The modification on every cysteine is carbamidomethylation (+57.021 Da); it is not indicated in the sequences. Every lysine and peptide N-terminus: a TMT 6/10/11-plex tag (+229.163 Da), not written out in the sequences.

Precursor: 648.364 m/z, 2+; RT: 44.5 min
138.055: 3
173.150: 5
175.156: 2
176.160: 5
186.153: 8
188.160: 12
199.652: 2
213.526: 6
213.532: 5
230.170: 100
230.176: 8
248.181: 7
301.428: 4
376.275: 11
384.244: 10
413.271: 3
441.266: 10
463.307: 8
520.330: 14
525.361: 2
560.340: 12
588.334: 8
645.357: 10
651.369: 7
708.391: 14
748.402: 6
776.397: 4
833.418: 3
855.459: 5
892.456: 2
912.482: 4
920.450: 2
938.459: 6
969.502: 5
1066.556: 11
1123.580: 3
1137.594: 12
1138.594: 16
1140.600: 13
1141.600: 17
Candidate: PGGFGMGSK
Posterior probability: 0.99
Modified residues: only the fixed ones
Calculated monoisotopic mass: 1294.7109 Da
Source protein: Auxilin (Dnajc6, Q80TZ3)
Protein positions: 670-678
Organism: Mus musculus
Neutral mass: 1294.713 Da
Ion assignments: 230.17 [tag ion], 376.28 [y(1)+], 384.24 [b(2)+], 413.27 [a(3)+], 441.27 [b(3)+], 463.31 [y(2)+], 520.33 [y(3)+], 560.34 [a(4)+], 588.33 [b(4)+], 645.36 [b(5)+], 651.37 [y(4)+], 708.39 [y(5)+], 748.40 [a(6)+], 776.40 [b(6)+], 833.42 [b(7)+], 855.46 [y(6)+], 892.46 [a(8)+], 912.48 [y(7)+], 920.45 [b(8)+], 969.50 [y(8)+]

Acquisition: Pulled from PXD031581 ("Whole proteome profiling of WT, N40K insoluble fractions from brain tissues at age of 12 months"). Taxon: Mus musculus. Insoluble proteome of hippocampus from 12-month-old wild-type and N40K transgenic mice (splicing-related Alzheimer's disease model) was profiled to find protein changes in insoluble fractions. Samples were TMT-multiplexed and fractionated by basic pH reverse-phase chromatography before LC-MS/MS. Recorded for this sample: run type: fraction series; material: hippocampus; time: 12 months of age; extract: RIPA-insoluble fraction (8 M urea, 2% SDS); tmt mix: wild type and N40K transgenic; fraction: 25. Proteins were proteolysed with trypsin. Data were collected with HCD fragmentation on Q Exactive HF.